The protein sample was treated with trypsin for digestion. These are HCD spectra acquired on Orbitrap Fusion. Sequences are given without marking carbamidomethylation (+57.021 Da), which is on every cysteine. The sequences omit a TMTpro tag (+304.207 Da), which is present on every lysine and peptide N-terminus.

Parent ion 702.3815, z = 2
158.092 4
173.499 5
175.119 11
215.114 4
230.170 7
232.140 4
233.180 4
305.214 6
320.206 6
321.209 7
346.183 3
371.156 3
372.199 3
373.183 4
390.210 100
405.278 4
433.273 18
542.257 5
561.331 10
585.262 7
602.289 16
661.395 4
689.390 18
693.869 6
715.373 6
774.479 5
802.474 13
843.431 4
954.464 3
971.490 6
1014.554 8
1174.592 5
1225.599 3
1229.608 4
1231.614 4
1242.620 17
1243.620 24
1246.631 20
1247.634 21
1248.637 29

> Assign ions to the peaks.
y1-NH3 at 158.092 | y1 at 175.119 | y2-NH3 at 215.114 | y2 at 232.140 | cleaved tag at 305.214 | internal PDGT at 371.156 | y4-H2O at 372.199 | y4-NH3 at 373.183 | y4 at 390.210 | a1 at 405.278 | b1 at 433.273 | b2 at 561.331 | y6-NH3 at 585.262 | y6 at 602.289 | a3 at 661.395 | b3 at 689.390 | parent-NH3^2 at 693.869 | y7 at 715.373 | a4 at 774.479 | b4 at 802.474 | y8 at 843.431 | y9-NH3 at 954.464 | y9 at 971.490 | b6 at 1014.554

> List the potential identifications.
QQQLPDGTGR
Assignment confidence: 99%

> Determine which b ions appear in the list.
b1, b2, b3, b4 and b6.

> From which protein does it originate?
Spectrin beta chain, non-erythrocytic 2 (Sptbn2, Q9QWN8), residues 1821 to 1830.

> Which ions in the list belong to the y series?
y1, y2, y4, y6, y7, y8 and y9.

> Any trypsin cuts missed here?
Missed sites: 0.